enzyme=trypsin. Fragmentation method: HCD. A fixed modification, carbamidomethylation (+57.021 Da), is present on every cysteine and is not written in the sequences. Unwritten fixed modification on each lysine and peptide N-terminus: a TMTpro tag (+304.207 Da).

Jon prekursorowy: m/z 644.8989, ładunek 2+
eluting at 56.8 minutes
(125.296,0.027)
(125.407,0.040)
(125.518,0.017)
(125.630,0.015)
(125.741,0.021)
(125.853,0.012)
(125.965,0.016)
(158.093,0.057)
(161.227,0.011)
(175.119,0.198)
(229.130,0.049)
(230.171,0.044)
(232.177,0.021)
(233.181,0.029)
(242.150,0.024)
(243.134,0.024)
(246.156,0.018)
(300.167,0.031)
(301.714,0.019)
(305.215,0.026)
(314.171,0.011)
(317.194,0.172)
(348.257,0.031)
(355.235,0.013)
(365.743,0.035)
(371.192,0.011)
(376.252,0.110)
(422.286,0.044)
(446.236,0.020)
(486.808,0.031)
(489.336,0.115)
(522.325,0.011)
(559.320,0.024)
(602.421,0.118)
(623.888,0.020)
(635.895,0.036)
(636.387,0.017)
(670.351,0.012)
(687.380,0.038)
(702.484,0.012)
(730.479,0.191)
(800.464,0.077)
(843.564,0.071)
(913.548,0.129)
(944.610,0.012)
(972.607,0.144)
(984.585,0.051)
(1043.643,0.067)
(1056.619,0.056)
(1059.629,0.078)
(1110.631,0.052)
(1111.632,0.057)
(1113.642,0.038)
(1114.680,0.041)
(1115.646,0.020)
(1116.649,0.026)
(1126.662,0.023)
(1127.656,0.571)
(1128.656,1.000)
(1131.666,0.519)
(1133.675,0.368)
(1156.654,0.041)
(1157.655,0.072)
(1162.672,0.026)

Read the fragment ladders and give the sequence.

Precursor: m/z 644.8989; charge: 2+; neutral mass: 1287.783 Da.

y ladder, read from the C-terminal end, beginning with water plus a proton (19.018):
y1 175.119: +156.101 = R
y2 246.156: +71.037 = A
y3 317.194: +71.038 = A
y4 446.236: +129.042 = E
y5 559.320: +113.084 = L/I
y6 687.380: +128.060 = Q
y7 800.464: +113.084 = L/I
y8 913.548: +113.084 = L/I
From the last y ion up to MH+: 375.24 = A with the terminal +304.21

We read the b series from the N-terminus, starting from a proton (1.007):
b1 376.252: +375.245 = A with the terminal +304.21
b2 489.336: +113.084 = L/I
b3 602.421: +113.085 = L/I
b4 730.479: +128.058 = Q
b5 843.564: +113.085 = L/I
b6 972.607: +129.043 = E
b7 1043.643: +71.036 = A
b8 1114.680: +71.037 = A
How far from the last b ion to MH+ minus water? 156.10 = R

Sequence matched: ALLQLEAAR (theoretical mass 1287.784 Da). Note that the steps do not separate L from I.

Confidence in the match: confident, 99%
Assignments: {"y1": 175.119, "y2": 246.156, "y3": 317.194, "y4": 446.236, "y5": 559.320, "y6": 687.380, "y7": 800.464, "y8": 913.548, "b1": 376.252, "b2": 489.336, "b3": 602.421, "b4": 730.479, "b5": 843.564, "b6": 972.607, "b7": 1043.643, "b8": 1114.680, "y1-NH3": 158.093, "y2-NH3": 229.130, "y3-NH3": 300.167, "y6-NH3": 670.351, "a1": 348.257, "a4": 702.484, "a6": 944.610, "prec-H2O^2": 635.895, "prec-NH3^2": 636.387, "internal-LEA": 314.171, "internal-LLQ": 355.235, "internal-QLE": 371.192, "cleaved tag": 305.215}